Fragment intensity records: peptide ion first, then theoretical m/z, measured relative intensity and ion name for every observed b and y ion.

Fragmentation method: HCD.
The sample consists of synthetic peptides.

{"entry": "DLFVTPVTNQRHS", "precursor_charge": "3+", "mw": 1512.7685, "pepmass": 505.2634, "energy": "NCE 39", "productMz": [106.050, 229.118, 243.109, 371.683, 376.187, 399.210, 421.217, 469.744, 520.268, 527.268, 569.802, 641.311, 742.359, 841.427, 938.480, 1039.528], "ab": [160, 599, 120, 130, 100, 140, 150, 949, 300, 120, 20, 280, 999, 330, 679, 120], "assignment": ["y(1)+", "b(2)+", "y(2)+", "y(6)++", "b(3)+", "y(3)+", "y(7)++", "y(8)++", "y(9)++", "y(4)+", "y(10)++", "y(5)+", "y(6)+", "y(7)+", "y(8)+", "y(9)+"]}

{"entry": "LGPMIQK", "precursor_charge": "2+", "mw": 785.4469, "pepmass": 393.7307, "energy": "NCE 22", "productMz": [147.113, 171.113, 275.171, 308.678, 388.255, 399.206, 512.290, 519.296, 616.349, 640.349, 673.370], "ab": [50, 150, 30, 999, 50, 20, 10, 50, 330, 20, 500], "assignment": ["y(1)+", "b(2)+", "y(2)+", "y(5)++", "y(3)+", "b(4)+", "b(5)+", "y(4)+", "y(5)+", "b(6)+", "y(6)+"]}

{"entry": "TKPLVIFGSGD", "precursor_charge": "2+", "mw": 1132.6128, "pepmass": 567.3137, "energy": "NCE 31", "productMz": [134.045, 191.066, 230.150, 270.181, 278.098, 335.120, 440.287, 482.188, 539.355, 595.272, 652.439, 694.341, 799.508, 856.529, 904.477, 943.561], "ab": [490, 999, 869, 50, 370, 440, 60, 719, 280, 559, 340, 80, 170, 130, 470, 140], "assignment": ["y(1)+", "y(2)+", "b(2)+", "b(5)++", "y(3)+", "y(4)+", "b(4)+", "y(5)+", "b(5)+", "y(6)+", "b(6)+", "y(7)+", "b(7)+", "b(8)+", "y(9)+", "b(9)+"]}

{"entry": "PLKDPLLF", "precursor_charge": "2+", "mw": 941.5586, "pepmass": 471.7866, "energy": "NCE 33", "productMz": [166.086, 211.144, 276.163, 279.170, 332.705, 339.239, 389.247, 454.266, 489.307, 551.319, 664.403, 732.429, 777.487, 845.513], "ab": [989, 350, 70, 669, 340, 210, 100, 899, 140, 180, 999, 190, 270, 150], "assignment": ["y(1)+", "b(2)+", "b(5)++", "y(2)+", "b(6)++", "b(3)+", "b(7)++", "b(4)+", "y(4)+", "b(5)+", "b(6)+", "y(6)+", "b(7)+", "y(7)+"]}

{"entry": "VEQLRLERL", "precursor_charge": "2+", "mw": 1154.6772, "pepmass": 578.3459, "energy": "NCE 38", "productMz": [132.102, 229.118, 288.203, 357.177, 400.261, 417.246, 464.290, 512.799, 528.812, 530.330, 626.362, 868.489], "ab": [264, 779, 573, 500, 132, 485, 999, 632, 250, 720, 309, 970], "assignment": ["y(1)+", "b(2)+", "y(2)+", "b(3)+", "y(6)++", "y(3)+", "y(7)++", "b(8)++", "y(8)++", "y(4)+", "b(5)+", "b(7)+"]}

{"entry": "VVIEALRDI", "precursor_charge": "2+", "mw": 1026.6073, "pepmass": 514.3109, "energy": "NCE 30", "productMz": [132.102, 199.144, 247.129, 312.228, 403.230, 415.243, 441.271, 512.308, 516.314, 587.351, 716.394, 781.493, 829.478, 896.520, 928.546], "ab": [20, 529, 10, 60, 50, 100, 20, 10, 100, 410, 589, 20, 999, 10, 70], "assignment": ["y(1)+", "b(2)+", "y(2)+", "b(3)+", "y(3)+", "y(7)++", "b(4)+", "b(5)+", "y(4)+", "y(5)+", "y(6)+", "b(7)+", "y(7)+", "b(8)+", "y(8)+"]}